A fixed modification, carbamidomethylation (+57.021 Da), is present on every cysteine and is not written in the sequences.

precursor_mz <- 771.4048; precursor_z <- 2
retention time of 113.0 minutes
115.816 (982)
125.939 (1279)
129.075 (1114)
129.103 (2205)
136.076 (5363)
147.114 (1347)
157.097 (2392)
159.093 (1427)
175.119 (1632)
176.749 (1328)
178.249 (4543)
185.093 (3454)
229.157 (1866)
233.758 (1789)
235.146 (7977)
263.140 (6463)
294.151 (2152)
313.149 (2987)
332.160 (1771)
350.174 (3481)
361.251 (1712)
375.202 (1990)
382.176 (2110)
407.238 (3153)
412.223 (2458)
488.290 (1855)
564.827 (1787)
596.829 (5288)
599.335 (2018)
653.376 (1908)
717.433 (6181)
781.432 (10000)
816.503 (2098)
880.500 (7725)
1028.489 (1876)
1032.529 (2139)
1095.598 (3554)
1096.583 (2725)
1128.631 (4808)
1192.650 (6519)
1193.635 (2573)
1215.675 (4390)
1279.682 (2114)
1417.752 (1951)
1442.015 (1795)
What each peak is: 147.114 -> y1; 294.151 -> y2; 407.238 -> y3; 653.376 -> y5; 781.432 -> y7; 880.500 -> y8; 1095.598 -> y10; 1192.650 -> y11; 596.829 -> y11(2+); 1279.682 -> y12; 263.140 -> b2; 350.174 -> b3; 129.103 -> y1-H2O; 717.433 -> y7-CH4SO; 816.503 -> y8-CH4SO; 564.827 -> y11-CH4SO(2+); 332.160 -> b3-H2O; 235.146 -> a2; 157.097 -> VG internal; 185.093 -> SP internal; 412.223 -> PSQV internal; 136.076 -> imm Y
Proposed sequence: VYSPSQVGAFVLM(ox)K
Probability correct: 99%
Mods: oxidation on M13 | Chemical formula: C71H112N16O20S | Theoretical neutral mass: 1540.7960 Da | Error: -0.6 ppm | Bonds covered: 9 of 13 | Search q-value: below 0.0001 | Protein match: Heat shock protein hsp-6 (hsp-6, P11141) | Residues whose order the peaks leave open: V1-Y2, S5-Q6, G8-A9, F10-V11

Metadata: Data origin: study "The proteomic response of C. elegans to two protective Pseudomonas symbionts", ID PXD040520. This sample is of Caenorhabditis elegans origin. Recorded for this sample: material: whole body; genotype: wild type; treatment: Escherichia coli OP50 (control); time: 12 h post L4 (young adult); medium: peptone-free medium plates. The digesting enzyme was trypsin. Note that the data were acquired on Orbitrap Fusion Lumos with HCD fragmentation.